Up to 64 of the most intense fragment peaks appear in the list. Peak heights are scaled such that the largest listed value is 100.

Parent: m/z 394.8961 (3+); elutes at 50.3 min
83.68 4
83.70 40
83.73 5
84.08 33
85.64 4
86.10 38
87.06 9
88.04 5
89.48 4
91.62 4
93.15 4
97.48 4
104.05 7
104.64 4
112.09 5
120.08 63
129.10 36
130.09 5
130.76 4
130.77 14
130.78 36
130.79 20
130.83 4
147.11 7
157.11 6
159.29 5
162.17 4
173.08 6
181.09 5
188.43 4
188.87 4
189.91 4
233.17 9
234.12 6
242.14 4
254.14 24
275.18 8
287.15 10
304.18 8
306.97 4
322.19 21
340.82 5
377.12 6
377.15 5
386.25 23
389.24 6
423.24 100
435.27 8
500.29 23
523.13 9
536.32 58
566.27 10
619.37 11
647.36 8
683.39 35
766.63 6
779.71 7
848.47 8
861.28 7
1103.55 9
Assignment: RTKNFIFRT
Estimated probability: 99%
Modified residues: none | Intensity explained: 50%
What each peak is:
423.24,y3
536.32,y4
683.39,y5
386.25,b3
500.29,b4
647.36,b5
242.14,b4-17^2+
619.37,a5
304.18,internal FR
84.08,imm. K-17
86.10,imm. L/I
87.06,imm. N
112.09,imm. R-17
120.08,imm. F

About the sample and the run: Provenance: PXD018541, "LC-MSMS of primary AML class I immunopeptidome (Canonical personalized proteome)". The sample derives from Homo sapiens. Recorded for this sample: material: leukemic blasts; clinical group: acute myeloid leukemia; extract: MHC class I peptides. There was no protease digestion in this experiment. Acquired on Q Exactive HF.